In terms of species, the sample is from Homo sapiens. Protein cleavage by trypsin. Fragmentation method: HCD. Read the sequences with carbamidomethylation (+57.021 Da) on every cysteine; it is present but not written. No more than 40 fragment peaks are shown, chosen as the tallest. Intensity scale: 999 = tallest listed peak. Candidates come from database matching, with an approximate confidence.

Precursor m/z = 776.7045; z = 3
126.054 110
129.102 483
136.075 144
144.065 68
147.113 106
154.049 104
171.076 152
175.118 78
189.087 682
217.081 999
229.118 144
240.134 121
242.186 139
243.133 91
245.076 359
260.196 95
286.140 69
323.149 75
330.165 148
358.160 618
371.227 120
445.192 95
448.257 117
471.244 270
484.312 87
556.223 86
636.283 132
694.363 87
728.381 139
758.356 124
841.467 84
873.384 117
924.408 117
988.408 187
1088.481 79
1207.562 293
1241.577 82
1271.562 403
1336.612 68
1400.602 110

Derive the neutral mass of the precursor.
The calculation (m/z − 1.00728) × 3 returns 2327.092 Da.

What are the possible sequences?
{"SEIDELIKEPSVDDYM(+15.99)GMIK": "95%"}

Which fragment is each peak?
217.081 is b2; 189.087 is a2; 358.160 is internal EID; 129.102 is y1-H2O; 1271.562 is y11; 245.076 is internal DE; 1207.562 is y11-CH4SO; 471.244 is internal IDEL; 988.408 is y8; 330.165 is b3; 136.075 is imm(Y); 229.118 is internal ID; 242.186 is y2-H2O; 636.283 is y11 2+; 758.356 is y6; 371.227 is internal IKE; 448.257 is y4; 873.384 is y7; 924.408 is y8-CH4SO; 1400.602 is y12; 147.113 is y1; 445.192 is b4; 260.196 is y2; 243.133 is internal EI; 484.312 is internal ELIK; 556.223 is b5-H2O; 1336.612 is y12-CH4SO

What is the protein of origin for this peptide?
Interferon regulatory factor 8 (IRF8, Q02556), residues 141 to 160.